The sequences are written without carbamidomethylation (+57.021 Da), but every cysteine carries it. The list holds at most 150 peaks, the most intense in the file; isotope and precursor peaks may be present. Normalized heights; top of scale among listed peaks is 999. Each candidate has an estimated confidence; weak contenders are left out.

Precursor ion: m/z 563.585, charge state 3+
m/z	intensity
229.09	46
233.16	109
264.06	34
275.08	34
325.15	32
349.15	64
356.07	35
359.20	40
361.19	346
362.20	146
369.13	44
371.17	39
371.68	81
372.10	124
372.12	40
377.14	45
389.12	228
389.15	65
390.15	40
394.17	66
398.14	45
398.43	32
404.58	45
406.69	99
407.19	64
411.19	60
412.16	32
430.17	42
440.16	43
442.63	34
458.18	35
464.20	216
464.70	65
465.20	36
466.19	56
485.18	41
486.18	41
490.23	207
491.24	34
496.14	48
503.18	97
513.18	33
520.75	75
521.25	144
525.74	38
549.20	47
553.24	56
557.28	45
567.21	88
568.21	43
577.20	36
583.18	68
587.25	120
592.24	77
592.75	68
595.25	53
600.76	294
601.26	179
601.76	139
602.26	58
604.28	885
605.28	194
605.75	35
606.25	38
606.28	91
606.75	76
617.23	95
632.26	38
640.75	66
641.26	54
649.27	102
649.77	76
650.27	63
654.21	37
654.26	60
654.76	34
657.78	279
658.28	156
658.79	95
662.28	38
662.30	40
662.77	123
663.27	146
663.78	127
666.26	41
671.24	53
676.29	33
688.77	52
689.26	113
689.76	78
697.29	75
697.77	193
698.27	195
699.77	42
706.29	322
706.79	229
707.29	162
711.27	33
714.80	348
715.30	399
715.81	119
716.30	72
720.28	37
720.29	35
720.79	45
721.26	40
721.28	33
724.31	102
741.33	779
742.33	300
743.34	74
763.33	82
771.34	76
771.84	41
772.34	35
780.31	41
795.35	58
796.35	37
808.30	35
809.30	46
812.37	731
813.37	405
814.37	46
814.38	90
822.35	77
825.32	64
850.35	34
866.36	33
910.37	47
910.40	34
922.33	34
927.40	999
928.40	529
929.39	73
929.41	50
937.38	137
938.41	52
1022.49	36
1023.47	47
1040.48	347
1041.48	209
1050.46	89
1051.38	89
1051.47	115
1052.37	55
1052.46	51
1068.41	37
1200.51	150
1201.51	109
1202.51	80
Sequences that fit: {"FINNCLDAHNEWR": "firm, 99%"}
Chemical formula: C73H105N23O22S | Monoisotopic mass: 1687.7525 Da | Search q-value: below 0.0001 | Observed mass: 1687.733 Da | Stretches of unproven order: W12-R13
Peak assignments:
361.19,y2
490.23,y3
604.28,y4
741.33,y5
371.17,y5 2+
812.37,y6
406.69,y6 2+
927.40,y7
464.20,y7 2+
1040.48,y8
520.75,y8 2+
1200.51,y9
600.76,y9 2+
657.78,y10 2+
714.80,y11 2+
771.34,y12 2+
649.27,b5
587.25,y4-NH3
724.31,y5-NH3
795.35,y6-NH3
910.37,y7-NH3
592.24,y9-NH3 2+
706.29,y11-NH3 2+
233.16,a2
229.09,int NN
275.08,int NC
389.12,int NNC
412.16,int NEW-H2O
430.17,int NEW
503.18,int NCLD
362.20,y2 iso1
407.19,y6 2+ iso1
464.70,y7 2+ iso1
465.20,y7 2+ iso2
601.26,y9 2+ iso1
601.76,y9 2+ iso2
602.26,y9 2+ iso3
605.28,y4 iso1
606.28,y4 iso2
650.27,b5 iso1
658.28,y10 2+ iso1
706.79,y11-NH3 2+ iso1
707.29,y11-NH3 2+ iso2
715.30,y11 2+ iso1
715.81,y11 2+ iso2
742.33,y5 iso1
743.34,y5 iso2
796.35,y6-NH3 iso1
813.37,y6 iso1
814.37,y6 iso2
928.40,y7 iso1
929.39,y7 iso2
1041.48,y8 iso1
1201.51,y9 iso1
1202.51,y9 iso2

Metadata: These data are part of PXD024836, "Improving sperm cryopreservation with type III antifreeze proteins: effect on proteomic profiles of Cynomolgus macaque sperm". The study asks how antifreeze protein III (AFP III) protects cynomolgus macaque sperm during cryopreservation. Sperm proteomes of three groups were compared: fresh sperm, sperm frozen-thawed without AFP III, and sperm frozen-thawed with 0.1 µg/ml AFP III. Sample conditions: organism: Macaca fascicularis; material: sperm. The proteins had been digested by trypsin. The measurements were made on timsTOF Pro.